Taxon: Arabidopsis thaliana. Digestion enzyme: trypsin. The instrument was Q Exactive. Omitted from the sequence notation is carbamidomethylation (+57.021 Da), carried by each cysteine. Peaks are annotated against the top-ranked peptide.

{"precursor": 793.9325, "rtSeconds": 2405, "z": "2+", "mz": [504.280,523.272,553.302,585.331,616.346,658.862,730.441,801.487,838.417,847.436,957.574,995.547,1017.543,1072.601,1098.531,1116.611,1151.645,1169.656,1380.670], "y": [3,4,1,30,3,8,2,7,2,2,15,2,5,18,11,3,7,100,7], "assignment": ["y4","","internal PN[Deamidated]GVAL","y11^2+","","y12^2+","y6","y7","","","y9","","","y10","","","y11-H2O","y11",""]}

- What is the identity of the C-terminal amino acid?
  That is arginine (R).

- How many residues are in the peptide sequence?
  The peptide is 15 residues long.

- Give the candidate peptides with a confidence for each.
  GNVFPN[Deamidated]GVALITLDR
Probability correct: 99%
Lower-ranked matches: none

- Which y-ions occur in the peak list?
  y4, y6, y7, y9, y10, y11 and y12.

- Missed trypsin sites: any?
  Count: 0.

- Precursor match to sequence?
  The calculated m/z comes out at 793.9305, for an error of +2.5 ppm.